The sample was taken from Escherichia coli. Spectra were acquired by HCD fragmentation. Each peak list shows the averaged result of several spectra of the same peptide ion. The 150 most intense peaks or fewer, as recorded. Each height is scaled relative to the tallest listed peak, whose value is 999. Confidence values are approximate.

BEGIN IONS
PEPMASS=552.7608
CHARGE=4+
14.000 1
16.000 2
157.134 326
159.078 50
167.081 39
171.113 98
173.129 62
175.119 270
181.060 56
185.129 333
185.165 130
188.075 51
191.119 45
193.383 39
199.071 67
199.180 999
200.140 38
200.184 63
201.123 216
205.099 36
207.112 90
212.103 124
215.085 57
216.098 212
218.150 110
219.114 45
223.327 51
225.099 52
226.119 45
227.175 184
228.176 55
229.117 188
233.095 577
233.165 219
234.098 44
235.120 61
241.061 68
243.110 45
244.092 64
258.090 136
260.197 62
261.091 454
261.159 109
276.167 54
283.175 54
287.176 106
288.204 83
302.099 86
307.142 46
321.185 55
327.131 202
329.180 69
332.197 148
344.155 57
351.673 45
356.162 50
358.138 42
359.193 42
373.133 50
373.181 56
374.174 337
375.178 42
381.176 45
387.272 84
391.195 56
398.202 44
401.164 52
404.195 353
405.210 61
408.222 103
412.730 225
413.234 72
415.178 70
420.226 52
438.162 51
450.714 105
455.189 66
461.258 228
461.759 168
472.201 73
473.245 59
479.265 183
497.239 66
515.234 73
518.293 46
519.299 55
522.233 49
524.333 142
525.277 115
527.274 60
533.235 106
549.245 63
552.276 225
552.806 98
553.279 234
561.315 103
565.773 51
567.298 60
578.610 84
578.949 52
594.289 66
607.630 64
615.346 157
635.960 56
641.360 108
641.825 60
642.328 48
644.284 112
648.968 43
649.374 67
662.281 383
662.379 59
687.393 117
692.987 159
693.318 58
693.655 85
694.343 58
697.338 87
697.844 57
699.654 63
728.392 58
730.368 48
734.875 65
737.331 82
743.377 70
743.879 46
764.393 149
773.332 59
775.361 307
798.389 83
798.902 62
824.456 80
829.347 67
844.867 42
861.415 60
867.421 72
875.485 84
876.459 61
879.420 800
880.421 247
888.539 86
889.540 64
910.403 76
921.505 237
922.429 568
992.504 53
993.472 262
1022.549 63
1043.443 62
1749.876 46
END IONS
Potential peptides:
* C(+39.99)VIVPN(+0.98)DQM(+15.99)ETPHYHVLR, strong, 90%
Modifications: cyclised carbamidomethylation on C1, deamidation on N6 and oxidation on M9 | Theoretical neutral mass: 2207.0140 Da | Explained intensity: 12% | Protein: Ribonuclease E (rne, P21513) | Location: 471-488 | Residues whose order the peaks leave open: C1-I3, V4-Q8, M9-E10
Explained peaks:
| m/z | ion |
|---|---|
| 175.12 | y1 |
| 215.09 | a2 |
| 288.20 | y2 |
| 356.16 | b3 |
| 387.27 | y3 |
| 412.73 | y6++ |
| 413.23 | y6++ M+1 |
| 461.26 | y7++ |
| 461.76 | y7++ M+1 |
| 524.33 | y4 |
| 567.30 | y9-H2O++ |
| 687.39 | y5 |
| 824.46 | y6 |
| 910.40 | b8 |
| 921.51 | y7 |
| 1022.55 | y8 |